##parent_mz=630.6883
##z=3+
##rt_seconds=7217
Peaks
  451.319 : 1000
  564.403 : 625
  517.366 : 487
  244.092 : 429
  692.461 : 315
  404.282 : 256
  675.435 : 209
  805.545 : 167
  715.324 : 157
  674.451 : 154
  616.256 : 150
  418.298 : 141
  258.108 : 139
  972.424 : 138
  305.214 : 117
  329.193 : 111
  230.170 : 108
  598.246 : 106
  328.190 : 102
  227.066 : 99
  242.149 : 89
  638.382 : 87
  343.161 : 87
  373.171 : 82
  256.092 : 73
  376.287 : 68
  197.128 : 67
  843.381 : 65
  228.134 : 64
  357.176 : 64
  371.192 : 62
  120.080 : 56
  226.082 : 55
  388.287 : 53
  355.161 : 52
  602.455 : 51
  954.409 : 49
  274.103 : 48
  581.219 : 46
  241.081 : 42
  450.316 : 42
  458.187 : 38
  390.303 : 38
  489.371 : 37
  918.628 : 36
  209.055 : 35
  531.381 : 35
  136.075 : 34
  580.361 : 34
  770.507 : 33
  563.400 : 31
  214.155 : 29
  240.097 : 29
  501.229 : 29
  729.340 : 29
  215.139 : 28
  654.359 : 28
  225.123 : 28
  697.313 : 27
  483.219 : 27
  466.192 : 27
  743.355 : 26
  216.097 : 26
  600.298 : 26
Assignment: DQVDSAVQELLQLK(+304.21)
Probability: 0.99
Modified residues: a TMTpro tag on K14
Calculated monoisotopic mass: 1889.0430 Da
Matched intensity: 67%
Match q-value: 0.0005
Protein: Bifunctional glutamate/proline--tRNA ligase (Eprs1, Q8CGC7)
Neutral mass: 1889.043 Da
Interpreted peaks:
| m/z | ion |
|---|---|
| 214.155 | internal LQ-28 |
| 216.097 | a2 |
| 226.082 | b2-18 |
| 227.066 | b2-17 |
| 228.134 | internal QV |
| 240.097 | internal QE-18 |
| 242.149 | internal LQ |
| 244.092 | b2 |
| 256.092 | internal DSA-18 |
| 258.108 | internal QE |
| 274.103 | internal DSA |
| 305.214 | cleaved tag |
| 343.161 | b3 |
| 357.176 | internal VQE |
| 371.192 | internal QEL |
| 373.171 | internal VDSA |
| 451.319 | y1 |
| 458.187 | b4 |
| 564.403 | y2 |
| 598.246 | b6-18 |
| 616.256 | b6 |
| 674.451 | y3-18 |
| 675.435 | y3-17 |
| 692.461 | y3 |
| 697.313 | b7-18 |
| 715.324 | b7 |
| 805.545 | y4 |
| 843.381 | b8 |
| 918.628 | y5 |
| 954.409 | b9-18 |
| 972.424 | b9 |

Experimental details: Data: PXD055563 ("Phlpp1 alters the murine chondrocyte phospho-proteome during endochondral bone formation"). Taxonomy: Mus musculus. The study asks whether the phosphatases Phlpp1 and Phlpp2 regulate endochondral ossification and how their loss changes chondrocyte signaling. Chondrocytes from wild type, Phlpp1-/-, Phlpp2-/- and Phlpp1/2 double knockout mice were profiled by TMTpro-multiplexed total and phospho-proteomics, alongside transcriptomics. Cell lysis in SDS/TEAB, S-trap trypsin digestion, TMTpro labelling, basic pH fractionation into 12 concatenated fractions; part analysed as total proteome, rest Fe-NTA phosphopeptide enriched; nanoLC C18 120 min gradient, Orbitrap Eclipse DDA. The sample: material: chondrocytes; extract: total protein (unenriched); fraction: 11. Enzyme: trypsin.